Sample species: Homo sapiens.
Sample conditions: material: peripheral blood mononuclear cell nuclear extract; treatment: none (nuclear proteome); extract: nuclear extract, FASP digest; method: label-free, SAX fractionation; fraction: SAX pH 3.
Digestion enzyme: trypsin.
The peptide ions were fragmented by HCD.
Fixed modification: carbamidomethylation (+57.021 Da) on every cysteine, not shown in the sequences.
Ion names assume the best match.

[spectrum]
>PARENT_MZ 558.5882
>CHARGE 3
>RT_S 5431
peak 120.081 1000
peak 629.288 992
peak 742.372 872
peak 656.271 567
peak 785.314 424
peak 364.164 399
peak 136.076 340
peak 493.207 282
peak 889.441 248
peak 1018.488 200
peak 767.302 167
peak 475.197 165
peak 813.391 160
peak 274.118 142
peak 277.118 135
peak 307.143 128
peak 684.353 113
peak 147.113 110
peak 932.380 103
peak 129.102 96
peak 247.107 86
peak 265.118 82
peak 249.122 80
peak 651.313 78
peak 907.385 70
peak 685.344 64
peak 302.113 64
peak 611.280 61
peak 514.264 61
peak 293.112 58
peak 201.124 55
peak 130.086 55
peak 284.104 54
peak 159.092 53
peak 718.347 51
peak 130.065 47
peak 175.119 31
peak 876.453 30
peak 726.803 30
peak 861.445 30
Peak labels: 147.11 is y1; 307.14 is y2; 364.16 is y3; 493.21 is y4; 247.11 is y4++; 656.27 is y5; 785.31 is y6; 932.38 is y7; 514.26 is b4; 629.29 is b5; 742.37 is b6; 889.44 is b7; 1018.49 is b8; 129.10 is y1-H2O; 130.09 is y1-NH3; 475.20 is y4-H2O; 767.30 is y6-H2O; 249.12 is b4-NH3++; 611.28 is b5-H2O; 861.45 is a7; 265.12 is EY-CO internal; 277.12 is FE internal; 293.11 is EY internal; 120.08 is imm. F; 136.08 is imm. Y
Ranked matches:
- ERVEDLFEYEGCK 0.99
PTMs: only the fixed ones
Formula: C72H108N18O26S
Theoretical neutral mass: 1672.7403 Da
Mass error: +1.5 ppm
Bonds covered: 9 of 12
Order taken from the database: E1-E4